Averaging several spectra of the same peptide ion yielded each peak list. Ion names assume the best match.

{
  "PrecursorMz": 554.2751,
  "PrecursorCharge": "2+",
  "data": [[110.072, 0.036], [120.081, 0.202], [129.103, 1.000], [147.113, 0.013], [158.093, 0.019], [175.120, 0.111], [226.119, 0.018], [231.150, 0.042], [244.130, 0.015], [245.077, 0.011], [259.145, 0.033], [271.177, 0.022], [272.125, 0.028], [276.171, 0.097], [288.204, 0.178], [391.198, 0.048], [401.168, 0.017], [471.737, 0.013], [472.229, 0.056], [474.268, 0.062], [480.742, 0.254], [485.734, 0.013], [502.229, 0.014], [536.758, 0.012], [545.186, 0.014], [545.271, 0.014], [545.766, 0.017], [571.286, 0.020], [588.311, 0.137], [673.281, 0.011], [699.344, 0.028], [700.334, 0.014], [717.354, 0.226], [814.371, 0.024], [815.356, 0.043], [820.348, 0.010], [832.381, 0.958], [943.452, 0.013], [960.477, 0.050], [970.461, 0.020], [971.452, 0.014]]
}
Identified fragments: 175.120: y1 | 288.204: y2 | 474.268: y4 | 588.311: y5 | 717.354: y6 | 832.381: y7 | 960.477: y8 | 480.742: y8^2 | 276.171: b2 | 391.198: b3 | 820.348: b7 | 158.093: y1-NH3 | 271.177: y2-NH3 | 571.286: y5-NH3 | 699.344: y6-H2O | 700.334: y6-NH3 | 814.371: y7-H2O | 815.356: y7-NH3 | 943.452: y8-NH3 | 471.737: y8-H2O^2 | 472.229: y8-NH3^2 | 259.145: b2-NH3 | 502.229: b4-H2O | 545.271: precursor-H2O^2 | 545.766: precursor-NH3^2 | 244.130: internal KD | 245.077: internal DE | 120.081: Imm-F
Putative peptide: FKDENGEIR (99%)
Elemental formula: C47H74N14O17; Theoretical neutral mass: 1106.5356 Da; Stretches of unproven order: G6-E7

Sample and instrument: Sample organism: Escherichia coli. The peptide ions were fragmented by HCD.